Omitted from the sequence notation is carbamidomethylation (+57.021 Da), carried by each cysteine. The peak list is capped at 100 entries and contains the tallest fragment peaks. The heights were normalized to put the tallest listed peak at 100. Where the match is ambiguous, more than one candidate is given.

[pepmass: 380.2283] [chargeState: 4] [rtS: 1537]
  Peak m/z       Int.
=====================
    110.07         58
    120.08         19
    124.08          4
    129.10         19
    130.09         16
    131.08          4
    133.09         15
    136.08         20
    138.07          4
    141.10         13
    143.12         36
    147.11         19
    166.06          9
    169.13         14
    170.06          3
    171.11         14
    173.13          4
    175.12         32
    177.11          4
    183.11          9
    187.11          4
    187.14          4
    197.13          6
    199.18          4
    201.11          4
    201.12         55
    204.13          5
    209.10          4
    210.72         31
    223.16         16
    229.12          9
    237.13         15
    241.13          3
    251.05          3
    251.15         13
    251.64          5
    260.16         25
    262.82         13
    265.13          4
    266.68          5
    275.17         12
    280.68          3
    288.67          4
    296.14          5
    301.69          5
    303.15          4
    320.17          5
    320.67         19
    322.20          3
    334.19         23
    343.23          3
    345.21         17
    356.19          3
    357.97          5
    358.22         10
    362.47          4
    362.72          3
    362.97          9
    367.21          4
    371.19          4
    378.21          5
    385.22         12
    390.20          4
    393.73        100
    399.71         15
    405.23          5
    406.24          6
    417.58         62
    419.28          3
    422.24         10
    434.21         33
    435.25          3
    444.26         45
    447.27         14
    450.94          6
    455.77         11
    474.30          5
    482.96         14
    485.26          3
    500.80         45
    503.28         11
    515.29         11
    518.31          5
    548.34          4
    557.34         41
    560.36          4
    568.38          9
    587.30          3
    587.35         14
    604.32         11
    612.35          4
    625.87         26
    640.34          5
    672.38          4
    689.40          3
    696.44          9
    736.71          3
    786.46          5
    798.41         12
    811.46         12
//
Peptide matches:
#1 APVHILTPSATVRR | 99%
Mods: none
Chemical formula: C67H116N22O18
Intensity explained: 54%
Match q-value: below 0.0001
Taxon: Cupriavidus necator
Matched peaks: immonium H at 110.07, a(2) at 141.10, internal PV-CO at 169.13, internal TV-CO at 173.13, y(1) at 175.12, internal TV-H2O at 183.11, internal PV at 197.13, internal TV at 201.12, internal HI-CO at 223.16, internal VH at 237.13, internal HI at 251.15, y(7)+++ at 262.82, y(5)++ at 301.69, internal PVH at 334.19, y(6)++ at 345.21, y(13)++++ at 362.47, y(13)++++ iso1 at 362.72, y(7)-NH3++ at 385.22, y(7)++ at 393.73, b(4) at 405.23, y(11)+++ at 417.58, y(8)-H2O++ at 435.25, y(8)++ at 444.26, internal PVHI at 447.27, y(13)+++ at 482.96, y(9)++ at 500.80, b(5) at 518.31, y(10)-H2O++ at 548.34, y(10)++ at 557.34, internal PVHIL at 560.36, internal PSATVR at 612.35, y(11)++ at 625.87, y(6) at 689.40, y(7) at 786.46
Further peaks fit a co-eluting peptide: YRNIGISAHIDAGK (4+), giving y(1) at 147.11, y(2) at 204.13, y(3) at 275.17, b(2) at 320.17, y(4) at 390.20, b(3) at 434.21, y(5) at 503.28, b(5) at 604.32, y(6) at 640.34, y(8) at 798.41

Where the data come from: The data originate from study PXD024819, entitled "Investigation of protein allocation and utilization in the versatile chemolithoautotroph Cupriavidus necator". Derived from Cupriavidus necator H16. The proteins underwent trypsin digestion. Data were collected with HCD fragmentation on Q Exactive HF.